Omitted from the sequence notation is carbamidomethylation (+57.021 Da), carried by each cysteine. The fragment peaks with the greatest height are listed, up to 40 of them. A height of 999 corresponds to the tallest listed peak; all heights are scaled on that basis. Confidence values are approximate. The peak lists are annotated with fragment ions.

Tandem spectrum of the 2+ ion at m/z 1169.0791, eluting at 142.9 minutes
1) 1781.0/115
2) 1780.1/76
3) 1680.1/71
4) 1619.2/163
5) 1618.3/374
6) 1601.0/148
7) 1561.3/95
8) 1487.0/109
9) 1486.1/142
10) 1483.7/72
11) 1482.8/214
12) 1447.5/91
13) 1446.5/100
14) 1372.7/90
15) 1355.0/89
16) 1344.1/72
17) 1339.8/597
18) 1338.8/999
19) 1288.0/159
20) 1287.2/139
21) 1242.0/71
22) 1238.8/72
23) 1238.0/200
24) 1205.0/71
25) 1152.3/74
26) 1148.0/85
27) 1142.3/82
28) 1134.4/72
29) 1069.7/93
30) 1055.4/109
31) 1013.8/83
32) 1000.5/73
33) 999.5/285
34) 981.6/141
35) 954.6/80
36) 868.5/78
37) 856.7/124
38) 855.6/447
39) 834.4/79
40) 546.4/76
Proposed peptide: no reliable match
Measured neutral mass: 2336.144 Da

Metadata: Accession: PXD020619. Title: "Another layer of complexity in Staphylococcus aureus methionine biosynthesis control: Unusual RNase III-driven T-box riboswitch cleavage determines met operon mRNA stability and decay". Species of origin: Staphylococcus aureus subsp. aureus str. Newman. Sample details: strain: Newman; material: cells; medium: chemically defined medium without methionine; treatment: methionine addition after methionine deprivation; dose: 10 mM methionine; time: 60 min after methionine addition; method: Orbitrap Elite, label-free. Proteins were subjected to digestion with trypsin. The technique used to fragment the peptides was CID. Fragment m/z values are accurate only to about 0.5.